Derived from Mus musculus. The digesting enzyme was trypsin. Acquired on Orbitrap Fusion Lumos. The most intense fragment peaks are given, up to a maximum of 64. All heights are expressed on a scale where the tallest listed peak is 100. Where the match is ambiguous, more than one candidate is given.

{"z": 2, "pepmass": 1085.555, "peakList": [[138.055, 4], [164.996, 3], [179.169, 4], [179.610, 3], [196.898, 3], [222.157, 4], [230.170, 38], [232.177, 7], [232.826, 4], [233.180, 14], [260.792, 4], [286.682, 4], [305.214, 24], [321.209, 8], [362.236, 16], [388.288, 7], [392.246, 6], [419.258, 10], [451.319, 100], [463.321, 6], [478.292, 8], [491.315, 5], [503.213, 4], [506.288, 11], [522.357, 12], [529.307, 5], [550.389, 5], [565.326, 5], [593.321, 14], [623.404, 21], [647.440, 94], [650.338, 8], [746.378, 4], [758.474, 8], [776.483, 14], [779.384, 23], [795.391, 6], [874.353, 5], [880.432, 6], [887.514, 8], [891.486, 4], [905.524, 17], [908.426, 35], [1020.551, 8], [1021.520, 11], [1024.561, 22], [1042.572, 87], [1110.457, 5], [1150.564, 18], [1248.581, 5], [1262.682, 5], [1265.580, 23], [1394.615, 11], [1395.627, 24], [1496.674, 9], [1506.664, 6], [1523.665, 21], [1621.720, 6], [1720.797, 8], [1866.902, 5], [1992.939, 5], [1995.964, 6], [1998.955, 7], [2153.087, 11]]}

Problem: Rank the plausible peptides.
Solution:
1. [TMTpro]-GGSSGEELEDEEPVK[TMTpro], probability 99%

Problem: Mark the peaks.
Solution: 451.319 [y_1 +K[TMTpro]], 550.389 [y_2 +V], 647.440 [y_3 +P], 776.483 [y_4 +E], 905.524 [y_5 +E], 1020.551 [y_6 +D], 1262.682 [y_8 +LE], 362.236 [b_1 +[TMTpro]-G], 419.258 [b_2 +G], 506.288 [b_3 +S], 593.321 [b_4 +S], 650.338 [b_5 +G], 779.384 [b_6 +E], 908.426 [b_7 +E], 1021.520 [b_8 +L], 1265.580 [b_10 +ED], 1394.615 [b_11 +E], 1523.665 [b_12 +E], 758.474 [y_4-H2O], 887.514 [y_5-H2O], 478.292 [a_3], 565.326 [a_4], 880.432 [a_7], 305.214 [tag ion]